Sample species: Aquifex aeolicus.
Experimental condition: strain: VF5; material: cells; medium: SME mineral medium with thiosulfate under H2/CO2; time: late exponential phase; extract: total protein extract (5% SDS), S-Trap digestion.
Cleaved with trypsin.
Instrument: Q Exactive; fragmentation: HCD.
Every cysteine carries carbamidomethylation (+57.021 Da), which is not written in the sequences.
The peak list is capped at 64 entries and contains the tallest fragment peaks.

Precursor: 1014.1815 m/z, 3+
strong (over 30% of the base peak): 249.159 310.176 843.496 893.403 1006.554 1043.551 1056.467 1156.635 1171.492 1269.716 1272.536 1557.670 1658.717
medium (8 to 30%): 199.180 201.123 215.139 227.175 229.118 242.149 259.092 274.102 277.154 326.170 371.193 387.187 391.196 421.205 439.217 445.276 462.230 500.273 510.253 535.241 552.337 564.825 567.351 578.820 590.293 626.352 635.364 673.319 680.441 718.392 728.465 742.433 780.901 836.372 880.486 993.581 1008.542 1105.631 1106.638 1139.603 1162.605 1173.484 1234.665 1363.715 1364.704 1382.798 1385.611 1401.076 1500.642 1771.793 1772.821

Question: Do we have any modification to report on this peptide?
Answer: Modifications to report: none.

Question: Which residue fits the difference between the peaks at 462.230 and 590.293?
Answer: Gap of 128.063 observed, consistent with residue mass 128.059 for glutamine (Q).

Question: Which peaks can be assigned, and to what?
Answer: {"310.18": "y2 +YK", "439.22": "y3 +E", "510.25": "y4 +A", "673.32": "y5 +Y", "836.37": "y6 +Y", "893.40": "y7 +G", "1056.47": "y8 +Y", "1171.49": "y9 +D", "1272.54": "y10 +T", "1385.61": "y11 +L", "1500.64": "y12 +D", "1557.67": "y13 +G", "1658.72": "y14 +T", "1771.79": "y15 +I", "277.15": "b2 +YL", "391.20": "b3 +N", "462.23": "b4 +A", "590.29": "b5 +Q", "718.39": "b6 +K", "1043.55": "b9 +PDL", "1156.64": "b10 +L", "578.82": "b10^2+", "1269.72": "b11 +I", "635.36": "b11^2+", "1382.80": "b12 +I", "742.43": "b13^2+ +T", "421.21": "y3-H2O", "1139.60": "b10-NH3", "626.35": "b11-H2O^2+", "249.16": "a2", "199.18": "internal LL-CO", "201.12": "internal DL-CO", "215.14": "internal IT", "227.18": "internal LL", "229.12": "internal DL", "274.10": "internal TGD", "326.17": "internal PDL", "387.19": "internal ITGD", "552.34": "internal PDLLI"}

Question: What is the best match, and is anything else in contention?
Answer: YLNAQKPDLLIITGDLTDYGYYAEYK (prob. 99%)

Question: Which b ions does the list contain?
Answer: b2, b3, b4, b5, b6, b9, b10, b11, b12 and b13.

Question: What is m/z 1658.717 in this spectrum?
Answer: The ion observed at m/z 1658.717 is y14. It represents the last 14 residues (TGDLTDYGYYAEYK), charge 1+.